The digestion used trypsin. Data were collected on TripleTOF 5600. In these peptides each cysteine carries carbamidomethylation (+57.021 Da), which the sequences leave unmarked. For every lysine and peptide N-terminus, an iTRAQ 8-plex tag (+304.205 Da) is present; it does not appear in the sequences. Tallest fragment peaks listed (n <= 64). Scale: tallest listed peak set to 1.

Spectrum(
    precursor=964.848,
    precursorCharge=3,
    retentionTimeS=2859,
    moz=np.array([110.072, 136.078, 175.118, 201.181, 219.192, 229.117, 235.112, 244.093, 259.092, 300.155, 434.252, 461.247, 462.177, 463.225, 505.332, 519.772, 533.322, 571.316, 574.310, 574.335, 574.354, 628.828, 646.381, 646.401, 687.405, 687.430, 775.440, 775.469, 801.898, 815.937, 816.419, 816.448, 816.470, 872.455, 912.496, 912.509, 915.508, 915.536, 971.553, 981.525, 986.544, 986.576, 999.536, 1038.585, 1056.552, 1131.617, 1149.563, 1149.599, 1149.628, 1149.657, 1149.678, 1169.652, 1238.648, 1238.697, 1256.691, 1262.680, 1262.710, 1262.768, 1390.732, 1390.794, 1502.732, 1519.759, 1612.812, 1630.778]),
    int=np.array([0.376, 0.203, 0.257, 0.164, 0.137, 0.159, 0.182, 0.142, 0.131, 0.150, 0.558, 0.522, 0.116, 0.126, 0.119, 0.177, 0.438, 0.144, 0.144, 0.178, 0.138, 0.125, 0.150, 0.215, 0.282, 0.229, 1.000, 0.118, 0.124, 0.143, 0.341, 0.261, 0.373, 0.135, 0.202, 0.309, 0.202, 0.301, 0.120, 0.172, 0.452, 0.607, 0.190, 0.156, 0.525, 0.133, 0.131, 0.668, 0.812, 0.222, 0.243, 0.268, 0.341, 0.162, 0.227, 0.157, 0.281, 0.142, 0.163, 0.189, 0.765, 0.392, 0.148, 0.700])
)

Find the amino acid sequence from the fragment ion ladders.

Precursor m/z 964.848, charge 3+, neutral mass 2891.522 Da.

y series, C-terminal residue first, counted from water plus a proton (19.018):
y1 175.118: +156.100 = R
y(n) 461.247: +286.129 = residues not identified by this step
y(n) 574.335: +113.088 = L/I
y(n) 687.405: +113.070 = L/I
y(n) 816.448: +129.043 = E
y(n) 915.536: +99.088 = V
y(n) 986.576: +71.040 = A
y(n) 1149.628: +163.052 = Y
y(n) 1262.710: +113.082 = L/I
Beyond the last y ion, up to the whole peptide (MH+): 1629.82 = residues not identified by this step

Reading the b ions from the N-terminus, with a proton (1.007) as the start:
b1 434.252: +433.245 = E with the terminal +304.21
b2 533.322: +99.070 = V
b3 646.401: +113.079 = L/I
b4 775.440: +129.039 = E
b5 912.509: +137.069 = H
b6 999.536: +87.027 = S
b7 1056.552: +57.016 = G
b8 1169.652: +113.100 = L/I
b9 1256.691: +87.039 = S

Joining the ladders at b 1256.691 and y 1262.710: 374.14 = residues not identified by this step

Sequence with mass gaps: EVLEHSGLS(374.14 Da)LYAVELL(286.129 Da)R. Any L could be I.

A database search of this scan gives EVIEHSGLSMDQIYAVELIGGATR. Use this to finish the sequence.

The gap of 374.14 is MDQ, calculated 374.126.
The gap of 286.129 is GGAT, calculated 286.128.
The peptide's calculated mass is 2891.501 Da.

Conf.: high
Fragment annotation: 110.072 is immonium H; 136.078 is immonium Y; 175.118 is y(1); 229.117 is internal-VE; 244.093 is internal-DQ; 300.155 is internal-AVE; 434.252 is b(1); 461.247 is y(5); 505.332 is a(2); 519.772 is b(7)-H2O(2+); 533.322 is b(2); 574.335 is y(6); 646.401 is b(3); 687.405 is y(7); 775.440 is b(4); 816.448 is y(8); 872.455 is b(13)(2+); 912.509 is b(5); 915.536 is y(9); 981.525 is b(6)-H2O; 986.576 is y(10); 999.536 is b(6); 1056.552 is b(7); 1131.617 is y(11)-H2O; 1149.628 is y(11); 1169.652 is b(8); 1238.648 is b(9)-H2O; 1256.691 is b(9); 1262.710 is y(12); 1390.794 is y(13); 1502.732 is b(11); 1612.812 is b(12)-H2O; 1630.778 is b(12)